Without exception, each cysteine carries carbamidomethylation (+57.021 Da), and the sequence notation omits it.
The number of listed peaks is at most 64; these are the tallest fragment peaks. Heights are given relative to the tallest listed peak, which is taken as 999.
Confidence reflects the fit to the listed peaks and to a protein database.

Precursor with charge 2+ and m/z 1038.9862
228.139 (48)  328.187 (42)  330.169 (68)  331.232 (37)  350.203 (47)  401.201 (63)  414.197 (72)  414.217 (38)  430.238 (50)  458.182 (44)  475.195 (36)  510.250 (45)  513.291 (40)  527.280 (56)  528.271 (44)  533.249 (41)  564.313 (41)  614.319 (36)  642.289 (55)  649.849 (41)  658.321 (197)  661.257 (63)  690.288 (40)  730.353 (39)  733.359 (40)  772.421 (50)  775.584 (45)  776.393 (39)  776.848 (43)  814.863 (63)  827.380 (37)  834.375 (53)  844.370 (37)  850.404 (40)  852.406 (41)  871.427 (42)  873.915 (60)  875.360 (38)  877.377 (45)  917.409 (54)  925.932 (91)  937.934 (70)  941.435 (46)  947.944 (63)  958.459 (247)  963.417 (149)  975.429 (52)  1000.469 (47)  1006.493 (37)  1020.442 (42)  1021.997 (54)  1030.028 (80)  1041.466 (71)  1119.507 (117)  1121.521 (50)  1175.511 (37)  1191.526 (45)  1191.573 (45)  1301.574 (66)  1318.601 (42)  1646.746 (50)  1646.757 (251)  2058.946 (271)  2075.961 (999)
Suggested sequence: NIADLMTQAGVEELDSENK
Reliability: very likely
Other contenders: none found
Modifications: none
Formula: C85H141N23O35S
Intensity explained: 27%
Bond coverage: 7 of 18
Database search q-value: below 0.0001
Neutral mass: 2075.958 Da
Stretches of unproven order: N1-D4, Q8-A9, G10-V11, E13-K19
Peaks accounted for:
m/z 414.20: b4+
m/z 510.25: b5-NH3+
m/z 527.28: b5+
m/z 658.32: b6+
m/z 834.38: y7+
m/z 941.44: b9-NH3+
m/z 958.46: b9+
m/z 963.42: y8+
m/z 1119.51: y10+
m/z 1301.57: y12-NH3+
m/z 1318.60: y12+
m/z 1646.76: y15-NH3+

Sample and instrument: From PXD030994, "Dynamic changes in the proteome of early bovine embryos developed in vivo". The sample comes from Bos taurus. Enzymatic digestion was performed using trypsin. Which instrument? timsTOF Pro.